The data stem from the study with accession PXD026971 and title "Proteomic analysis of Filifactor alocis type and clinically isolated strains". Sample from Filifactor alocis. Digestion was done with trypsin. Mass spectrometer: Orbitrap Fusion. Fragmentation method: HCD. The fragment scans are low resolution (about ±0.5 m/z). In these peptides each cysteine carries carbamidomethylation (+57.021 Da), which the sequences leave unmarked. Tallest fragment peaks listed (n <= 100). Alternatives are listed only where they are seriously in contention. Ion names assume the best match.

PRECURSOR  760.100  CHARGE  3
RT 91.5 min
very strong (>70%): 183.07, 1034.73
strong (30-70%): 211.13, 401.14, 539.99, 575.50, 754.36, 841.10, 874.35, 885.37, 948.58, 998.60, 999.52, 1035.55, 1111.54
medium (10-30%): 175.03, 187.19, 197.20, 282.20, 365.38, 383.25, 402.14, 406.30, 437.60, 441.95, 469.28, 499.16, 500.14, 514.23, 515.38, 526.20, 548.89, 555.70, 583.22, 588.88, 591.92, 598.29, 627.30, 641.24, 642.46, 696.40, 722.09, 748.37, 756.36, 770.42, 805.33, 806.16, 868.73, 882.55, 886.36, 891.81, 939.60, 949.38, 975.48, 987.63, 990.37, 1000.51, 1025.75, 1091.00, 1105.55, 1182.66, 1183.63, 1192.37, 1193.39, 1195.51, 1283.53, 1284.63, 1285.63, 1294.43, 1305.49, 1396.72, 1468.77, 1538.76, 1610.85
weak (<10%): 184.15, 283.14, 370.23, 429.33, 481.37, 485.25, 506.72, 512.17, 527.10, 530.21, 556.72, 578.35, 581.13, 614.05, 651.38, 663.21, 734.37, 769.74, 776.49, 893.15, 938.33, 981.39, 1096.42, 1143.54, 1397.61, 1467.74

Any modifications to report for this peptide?
The answer is no.

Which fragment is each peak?
y1+ 175.03
y3+ 401.14
y4+ 514.23
y6+ 756.36
y7+ 885.37
y8+ 998.60
y9+ 1111.54
y10+ 1182.66
y10++ 591.92
y11+ 1283.53
y12+ 1396.72
y13+ 1467.74
y13++ 734.37
y14+ 1538.76
y14++ 769.74
y15++ 805.33
y16++ 841.10
y17++ 891.81
y18++ 948.58
y19++ 999.52
y20++ 1034.73
y21++ 1091.00
b2+ 211.13
b3+ 282.20
b4+ 383.25
b6+ 598.29
b12+ 1096.42
b12++ 548.89
b7-H2O+ 651.38
b12-H2O++ 539.99
b13-H2O++ 575.50
a2+ 183.07
b14++ or a7+ 641.24
b10+ or y17-H2O++ 882.55
b19++ or y18-H2O++ 939.60
parent-H2O+++ 754.36
y3+ isotope 402.14
y7+ isotope 886.36
y10+ isotope 1183.63
y12+ isotope 1397.61

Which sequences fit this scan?
PIATNTAAAALTAIIENKLPER (99%)

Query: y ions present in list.
y1, y3, y4, y6, y7, y8, y9, y10, y11, y12, y13, y14, y15, y16, y17, y18, y19, y20 and y21.